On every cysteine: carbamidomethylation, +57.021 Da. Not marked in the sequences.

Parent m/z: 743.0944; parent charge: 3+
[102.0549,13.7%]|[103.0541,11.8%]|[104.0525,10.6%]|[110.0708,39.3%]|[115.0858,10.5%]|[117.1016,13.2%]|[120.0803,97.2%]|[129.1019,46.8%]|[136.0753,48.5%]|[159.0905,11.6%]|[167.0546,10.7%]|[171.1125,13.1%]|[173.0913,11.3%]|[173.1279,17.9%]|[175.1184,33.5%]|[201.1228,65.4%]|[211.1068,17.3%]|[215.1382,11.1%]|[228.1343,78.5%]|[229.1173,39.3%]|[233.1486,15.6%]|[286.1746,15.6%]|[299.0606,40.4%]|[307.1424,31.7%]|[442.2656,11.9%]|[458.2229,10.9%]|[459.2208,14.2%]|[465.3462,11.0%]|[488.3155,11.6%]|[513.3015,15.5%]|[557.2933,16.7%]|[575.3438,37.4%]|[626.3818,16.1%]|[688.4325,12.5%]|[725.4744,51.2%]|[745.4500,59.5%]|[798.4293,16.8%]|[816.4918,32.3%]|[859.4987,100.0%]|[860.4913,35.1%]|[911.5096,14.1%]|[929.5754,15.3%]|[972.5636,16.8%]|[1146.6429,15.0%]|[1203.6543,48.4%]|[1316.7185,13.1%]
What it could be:
1. VQITAIGDILGSSINGLSSLIR | 0.99
Modifications: none | Intensity explained: 41% | From protein: CD109 antigen (Cd109, Q8R422) | Location: 897-918 | Organism: Mus musculus
Peak identities: 859.50 y8, 228.13 b2, 745.45 y7, 1203.65 y12, 575.34 y5, 175.12 y1, 211.11 b2-NH3, 798.43 b8, 972.56 y9, 626.38 b6, 286.17 internal ITA, 513.30 b5, 1146.64 y11, 911.51 b9, 688.43 y6, 442.27 b4, 488.32 y4

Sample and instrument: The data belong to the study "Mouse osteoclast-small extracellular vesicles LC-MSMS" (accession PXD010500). Organism of origin: Mus musculus. Serial centrifugation of culture supernatant, 100,000 g pellet; NP-40 lysis, DTT/iodoacetamide, two-step trypsin digestion; C18 nanoLC 220 min gradient, Q Exactive data-dependent top15 HCD. Sample conditions: strain: RAW264.7; material: small extracellular vesicles from maturing osteoclasts; treatment: RANKL 100 ng/mL and M-CSF 10 ng/mL; medium: alpha-MEM with 10% FBS; extract: 100,000 g pellet, tryptic digest. The peptides result from digestion with trypsin. The measurements were made on Q Exactive.